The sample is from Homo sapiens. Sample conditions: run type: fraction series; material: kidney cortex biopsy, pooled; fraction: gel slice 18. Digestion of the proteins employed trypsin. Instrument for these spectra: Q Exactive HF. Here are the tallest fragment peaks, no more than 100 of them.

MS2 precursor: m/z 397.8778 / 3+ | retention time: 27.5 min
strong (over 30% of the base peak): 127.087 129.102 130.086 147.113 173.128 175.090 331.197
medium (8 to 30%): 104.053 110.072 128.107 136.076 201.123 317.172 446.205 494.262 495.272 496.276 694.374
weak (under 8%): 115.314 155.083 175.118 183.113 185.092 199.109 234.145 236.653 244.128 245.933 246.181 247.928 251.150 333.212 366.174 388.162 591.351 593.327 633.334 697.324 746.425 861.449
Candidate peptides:
* AMKDIHYSVK, almost certain, 99%
Modified residues: none
Elemental formula: C53H86N14O15S
Calculated monoisotopic mass: 1190.6118 Da
Matched intensity: 54%
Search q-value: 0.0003
Neutral mass: 1190.612 Da
Stretches of unproven order: A1-M2
Marked peaks: y1-H2O+ = 129.10 | y1+ = 147.11 | a2+ = 175.09 | y1-NH3+ = 130.09 | immonium Y = 136.08 | y4+ = 496.28 | immonium H = 110.07 | y5++ = 317.17 | b4+ = 446.21 | y8++ = 495.27 | immonium M = 104.05 | y5+ = 633.33 | y7+ = 861.45 | internal DIH = 366.17 | y3+ = 333.21 | y2+ = 246.18 | y6+ = 746.43 | internal HYS = 388.16
Further peaks fit a co-eluting peptide: VTVYPSK, 2+, precursor 397.23. Ions: b2+ = 201.12 | y2+ = 234.15 | y3+ = 331.20 | y4+ = 494.26 | y5+ = 593.33 | y6+ = 694.37